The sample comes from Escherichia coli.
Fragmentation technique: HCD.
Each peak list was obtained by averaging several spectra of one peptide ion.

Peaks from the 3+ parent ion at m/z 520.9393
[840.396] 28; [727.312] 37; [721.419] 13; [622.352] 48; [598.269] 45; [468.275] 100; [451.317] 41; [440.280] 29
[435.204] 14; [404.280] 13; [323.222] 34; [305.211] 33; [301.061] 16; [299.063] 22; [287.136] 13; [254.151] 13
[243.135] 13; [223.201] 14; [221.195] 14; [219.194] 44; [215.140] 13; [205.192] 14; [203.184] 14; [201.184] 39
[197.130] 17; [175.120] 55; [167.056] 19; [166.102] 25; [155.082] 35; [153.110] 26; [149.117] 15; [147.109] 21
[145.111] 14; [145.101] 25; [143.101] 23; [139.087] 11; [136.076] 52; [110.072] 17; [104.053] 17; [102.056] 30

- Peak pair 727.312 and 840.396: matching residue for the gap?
  The separation is 113.084, consistent with leucine or isoleucine (L/I) at residue mass 113.084.

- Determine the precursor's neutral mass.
  1559.796 Da, where the mass equals 3 times (m/z − 1.00728).

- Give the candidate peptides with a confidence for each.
  [+304.2054]-YPGVLEYMER
Est. probability: 99%

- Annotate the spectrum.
  175.120 y1
435.204 y3
598.269 y4
727.312 y5
840.396 y6
468.275 b1
622.352 b3
721.419 b4
287.136 y2-17
440.280 a1
155.082 internal PG
215.140 internal LE-28
243.135 internal LE
254.151 internal PGV
102.056 E immonium
104.053 M immonium
136.076 Y immonium
305.211 intact tag

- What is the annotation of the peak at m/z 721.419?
  Ion b4 is the peak at m/z 721.419: the first 4 residues (YPGV), charge 1+.

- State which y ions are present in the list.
  y1, y3, y4, y5 and y6.

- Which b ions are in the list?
  b1, b3 and b4.